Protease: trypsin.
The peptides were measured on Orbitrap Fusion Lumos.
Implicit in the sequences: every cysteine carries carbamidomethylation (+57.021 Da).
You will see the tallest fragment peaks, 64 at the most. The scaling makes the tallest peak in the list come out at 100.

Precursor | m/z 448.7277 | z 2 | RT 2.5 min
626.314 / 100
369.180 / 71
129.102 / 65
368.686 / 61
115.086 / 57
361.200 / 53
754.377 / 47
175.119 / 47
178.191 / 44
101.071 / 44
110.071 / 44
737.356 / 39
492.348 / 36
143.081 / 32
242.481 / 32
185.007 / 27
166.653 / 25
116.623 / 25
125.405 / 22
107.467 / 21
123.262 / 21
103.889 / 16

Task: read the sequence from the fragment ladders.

The precursor's neutral mass is 895.441 Da, given m/z 448.7277 and charge 2+.

y ions in order from the C-terminus, measured from water plus a proton (19.018):
y1 175.119: +156.101 = R
y2 361.200: +186.081 = W
y4 626.314: +265.114 = a gap (could be H + Q, in either order)
y5 754.377: +128.063 = Q
From the final y ion to the whole peptide (MH+): 142.07 = possibly A + A

Putting the steps together: [142.07 Da]Q[265.114 Da]WR. This is not a full sequence.

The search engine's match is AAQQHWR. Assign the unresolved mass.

AA accounts for the 142.07 gap (calc. 142.074).
QH accounts for the 265.114 gap (calc. 265.117).
The whole peptide comes to 895.441 Da, against 895.441 measured.

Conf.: probable, 95%
Fragment annotation: 101.071 = imm. Q, 110.071 = imm. H, 115.086 = a2, 143.081 = b2, 175.119 = y1, 361.200 = y2, 369.180 = y5-17^2+, 626.314 = y4, 754.377 = y5